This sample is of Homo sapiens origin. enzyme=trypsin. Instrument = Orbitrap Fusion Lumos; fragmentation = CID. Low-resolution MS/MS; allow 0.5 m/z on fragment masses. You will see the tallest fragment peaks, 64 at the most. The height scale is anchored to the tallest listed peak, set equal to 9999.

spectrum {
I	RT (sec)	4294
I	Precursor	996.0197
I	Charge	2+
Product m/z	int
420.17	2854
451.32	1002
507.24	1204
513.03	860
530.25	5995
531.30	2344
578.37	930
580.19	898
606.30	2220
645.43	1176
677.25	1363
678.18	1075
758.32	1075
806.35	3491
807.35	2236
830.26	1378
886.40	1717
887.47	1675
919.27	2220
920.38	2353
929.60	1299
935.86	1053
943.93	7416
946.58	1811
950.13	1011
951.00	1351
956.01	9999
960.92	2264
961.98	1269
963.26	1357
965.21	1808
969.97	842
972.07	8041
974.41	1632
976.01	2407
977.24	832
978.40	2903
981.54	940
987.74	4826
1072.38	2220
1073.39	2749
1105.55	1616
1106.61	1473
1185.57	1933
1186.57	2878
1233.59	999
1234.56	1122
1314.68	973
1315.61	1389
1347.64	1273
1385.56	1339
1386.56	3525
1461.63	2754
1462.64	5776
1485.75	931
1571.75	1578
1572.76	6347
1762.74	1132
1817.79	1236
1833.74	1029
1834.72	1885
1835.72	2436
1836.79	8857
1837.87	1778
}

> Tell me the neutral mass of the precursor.
Subtract 1.00728 from the m/z and multiply the result by 2: 1990.025 Da.

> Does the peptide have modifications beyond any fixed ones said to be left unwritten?
Yes. Modification(s): a TMTpro tag on the N-terminus.

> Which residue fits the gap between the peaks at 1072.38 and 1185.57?
Between the peaks lies a gap of 113.19, matching leucine or isoleucine (L/I), for which the residue mass is 113.08.

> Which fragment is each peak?
  530.25 y4
  758.32 y6
  886.40 y7
  1072.38 y9
  1185.57 y10
  1314.68 y11
  1385.56 y12
  1571.75 y14
  420.17 b1
  507.24 b2
  606.30 b3
  677.25 b4
  806.35 b5
  1105.55 b8
  1233.59 b9
  1461.63 b11
  578.37 a3
  531.30 y4 iso1
  807.35 b5 iso1

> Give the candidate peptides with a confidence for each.
[+304.2071]-DSVAELGEQIDNLQR, very strong

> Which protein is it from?
Myosin-2 (MYH2, Q9UKX2), residues 1204 to 1218 (not unique: other genes encoding it, 5).

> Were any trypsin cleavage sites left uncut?
None present.

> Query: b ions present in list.
b1, b2, b3, b4, b5, b8, b9 and b11.